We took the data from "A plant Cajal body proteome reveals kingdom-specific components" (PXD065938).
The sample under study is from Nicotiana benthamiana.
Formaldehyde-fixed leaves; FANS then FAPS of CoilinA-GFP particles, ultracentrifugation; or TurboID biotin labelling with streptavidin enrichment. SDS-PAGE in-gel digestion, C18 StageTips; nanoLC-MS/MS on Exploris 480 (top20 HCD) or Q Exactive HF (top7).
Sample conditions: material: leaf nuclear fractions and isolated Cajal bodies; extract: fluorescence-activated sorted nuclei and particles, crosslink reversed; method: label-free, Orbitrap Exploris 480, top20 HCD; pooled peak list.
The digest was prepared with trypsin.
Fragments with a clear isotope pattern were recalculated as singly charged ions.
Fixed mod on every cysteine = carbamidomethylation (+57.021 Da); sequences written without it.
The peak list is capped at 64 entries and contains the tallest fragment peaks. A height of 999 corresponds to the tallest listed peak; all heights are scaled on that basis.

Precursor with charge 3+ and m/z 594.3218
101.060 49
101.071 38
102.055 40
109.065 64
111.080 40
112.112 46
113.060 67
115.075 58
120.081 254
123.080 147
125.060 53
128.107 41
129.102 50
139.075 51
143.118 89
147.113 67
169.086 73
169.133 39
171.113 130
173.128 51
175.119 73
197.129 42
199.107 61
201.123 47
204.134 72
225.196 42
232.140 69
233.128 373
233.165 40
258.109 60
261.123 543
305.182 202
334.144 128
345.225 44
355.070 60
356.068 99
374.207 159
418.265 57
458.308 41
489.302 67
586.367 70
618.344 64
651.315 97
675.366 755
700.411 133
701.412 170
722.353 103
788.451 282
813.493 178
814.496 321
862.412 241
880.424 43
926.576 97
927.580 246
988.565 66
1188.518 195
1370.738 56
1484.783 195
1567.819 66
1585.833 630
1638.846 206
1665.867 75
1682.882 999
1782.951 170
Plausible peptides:
1) VAM[Dioxidation]IGFAASLLGEAITGK	fairly confident
Mods: dioxidation on M3; Chemical formula: C79H133N19O25S; Monoisotopic mass: 1779.9441 Da; Precursor error: -0.3 ppm; Share of listed intensity explained: 32%; Cleavages seen: 14 of 17; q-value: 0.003
Assigned peaks: y7 675.366, y8 788.451, F immonium 120.081, b9-H2O 862.412, y3 305.182, b2 171.113, b3 334.144, b7 722.353, b6 651.315, a2 143.118, y2 204.134, y1 147.113, y5 489.302, y10 988.565, y6 618.344, internal-GEA 258.109, y4 418.265, y1-H2O 129.102, y4-NH3++ 201.123, b9 880.424, E immonium 102.055